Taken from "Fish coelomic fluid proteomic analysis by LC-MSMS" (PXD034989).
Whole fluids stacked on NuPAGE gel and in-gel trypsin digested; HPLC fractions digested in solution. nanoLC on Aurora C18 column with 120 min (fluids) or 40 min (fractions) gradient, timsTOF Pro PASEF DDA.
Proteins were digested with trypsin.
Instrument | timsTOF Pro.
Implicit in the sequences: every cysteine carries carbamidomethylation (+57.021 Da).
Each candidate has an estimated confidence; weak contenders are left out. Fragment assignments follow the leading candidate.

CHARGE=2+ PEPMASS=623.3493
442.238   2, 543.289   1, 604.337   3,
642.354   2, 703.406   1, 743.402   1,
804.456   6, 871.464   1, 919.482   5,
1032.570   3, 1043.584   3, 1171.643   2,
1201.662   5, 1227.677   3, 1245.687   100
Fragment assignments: 604.337 y5 | 703.406 y6 | 804.456 y7 | 919.482 y8 | 1032.570 y9 | 442.238 b4 | 543.289 b5 | 642.354 b6 | 743.402 b7 | 871.464 b8 | 1171.643 y10-NH3 | 1245.687 prec
Proposed sequence: GRIDTVTQSLR 99%
Modifications: none | Molecular formula: C51H92N18O18 | Monoisotopic mass: 1244.6837 Da | Error: +0.3 ppm | Matched intensity: 92% | Cleavages seen: 7 of 10 | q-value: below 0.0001 | Observed mass: 1244.684 Da | Stretches of unproven order: G1-R2, S9-R11